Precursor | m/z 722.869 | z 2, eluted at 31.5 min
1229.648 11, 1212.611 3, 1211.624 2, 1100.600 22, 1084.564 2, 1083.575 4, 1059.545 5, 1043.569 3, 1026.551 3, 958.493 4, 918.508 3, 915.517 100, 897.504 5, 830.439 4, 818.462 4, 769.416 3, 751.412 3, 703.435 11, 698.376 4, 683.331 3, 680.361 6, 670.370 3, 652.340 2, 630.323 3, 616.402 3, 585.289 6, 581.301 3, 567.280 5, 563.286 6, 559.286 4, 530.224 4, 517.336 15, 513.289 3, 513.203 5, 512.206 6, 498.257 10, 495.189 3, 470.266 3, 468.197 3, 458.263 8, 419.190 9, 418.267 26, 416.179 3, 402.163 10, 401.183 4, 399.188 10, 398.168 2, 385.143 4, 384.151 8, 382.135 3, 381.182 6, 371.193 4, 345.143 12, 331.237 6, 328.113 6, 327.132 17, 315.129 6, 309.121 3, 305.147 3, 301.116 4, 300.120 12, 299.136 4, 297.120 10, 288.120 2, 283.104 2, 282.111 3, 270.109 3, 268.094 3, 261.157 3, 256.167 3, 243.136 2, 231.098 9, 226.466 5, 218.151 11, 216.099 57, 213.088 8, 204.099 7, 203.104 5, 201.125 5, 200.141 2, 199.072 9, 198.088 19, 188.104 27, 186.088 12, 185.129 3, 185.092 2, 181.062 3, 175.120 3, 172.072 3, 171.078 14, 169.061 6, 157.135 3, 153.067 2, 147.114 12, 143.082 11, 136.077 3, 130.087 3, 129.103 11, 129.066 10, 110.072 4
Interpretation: NTEGQPDSVVSLAK, 0.99
Chemical formula: C60H101N17O24; Explained intensity: 72%; Bond coverage: 12 of 13; Observed mass: 1443.723 Da
Marked peaks: {"147.114": "y(1)", "218.151": "y(2)", "331.237": "y(3)", "418.267": "y(4)", "517.336": "y(5)", "616.402": "y(6)", "703.435": "y(7)", "818.462": "y(8)", "915.517": "y(9)", "458.263": "y(9)++", "1043.569": "y(10)", "1100.600": "y(11)", "1229.648": "y(12)", "216.099": "b(2)", "345.143": "b(3)", "402.163": "b(4)", "530.224": "b(5)", "129.103": "y(1)-H2O", "130.087": "y(1)-NH3", "200.141": "y(2)-H2O", "201.125": "y(2)-NH3", "897.504": "y(9)-H2O", "1026.551": "y(10)-NH3", "513.289": "y(10)-H2O++", "1083.575": "y(11)-NH3", "1211.624": "y(12)-H2O", "1212.611": "y(12)-NH3", "198.088": "b(2)-H2O", "199.072": "b(2)-NH3", "327.132": "b(3)-H2O", "328.113": "b(3)-NH3", "384.151": "b(4)-H2O", "188.104": "a(2)", "157.135": "LA-CO internal", "185.092": "PD-CO internal", "185.129": "LA internal", "186.088": "GQ internal", "203.104": "TE-CO internal", "213.088": "PD internal", "231.098": "TE internal", "270.109": "TEG-H2O internal", "282.111": "PDS-H2O internal", "288.120": "TEG internal", "297.120": "EGQ-H2O internal", "300.120": "PDS internal", "315.129": "EGQ internal", "398.168": "GQPD internal", "399.188": "PDSV internal", "416.179": "TEGQ internal", "498.257": "PDSVV internal", "585.289": "PDSVVS internal"}

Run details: Digestion protease: trypsin. Fragmentation method: HCD.